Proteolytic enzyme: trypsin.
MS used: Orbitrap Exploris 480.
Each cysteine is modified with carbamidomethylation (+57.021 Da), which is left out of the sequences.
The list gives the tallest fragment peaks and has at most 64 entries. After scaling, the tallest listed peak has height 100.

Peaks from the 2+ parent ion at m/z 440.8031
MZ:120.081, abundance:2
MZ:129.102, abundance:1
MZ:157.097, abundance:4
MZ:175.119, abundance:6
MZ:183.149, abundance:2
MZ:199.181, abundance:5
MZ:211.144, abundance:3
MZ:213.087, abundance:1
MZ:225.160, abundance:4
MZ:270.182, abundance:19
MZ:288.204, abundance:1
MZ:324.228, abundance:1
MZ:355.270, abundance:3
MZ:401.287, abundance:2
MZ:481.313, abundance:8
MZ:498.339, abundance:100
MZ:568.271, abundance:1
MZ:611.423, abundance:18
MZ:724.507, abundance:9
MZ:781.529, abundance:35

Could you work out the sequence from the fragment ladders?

The precursor sits at m/z 440.8031 with charge 2+, so the neutral mass is 879.592 Da.

The y series is read from the C-terminus and starts from water plus a proton (19.018):
y1 175.119: +156.101 = R
y2 288.204: +113.085 = L/I
y3 401.287: +113.083 = L/I
y4 498.339: +97.052 = P
y5 611.423: +113.084 = L/I
y6 724.507: +113.084 = L/I
y7 781.529: +57.022 = G
Between the last y ion and the whole peptide (MH+): 99.07 = V

Series: b; read from: N-terminus; start: a proton (1.007):
b(n) 157.097: +156.090 = maybe R, or G + V; order not shown
b(n) 270.182: +113.085 = L/I

We match the spectrum to VGLIPILR, calculated mass 879.591 Da. The ladders do not distinguish L from I.

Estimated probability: 99%
Peak labels: 129.102 is a_2, 157.097 is b_2, 175.119 is y_1, 183.149 is IP-CO internal, 211.144 is IP internal, 270.182 is b_3, 288.204 is y_2, 324.228 is LIP internal, 401.287 is y_3, 481.313 is y_4-NH3, 498.339 is y_4, 611.423 is y_5, 724.507 is y_6, 781.529 is y_7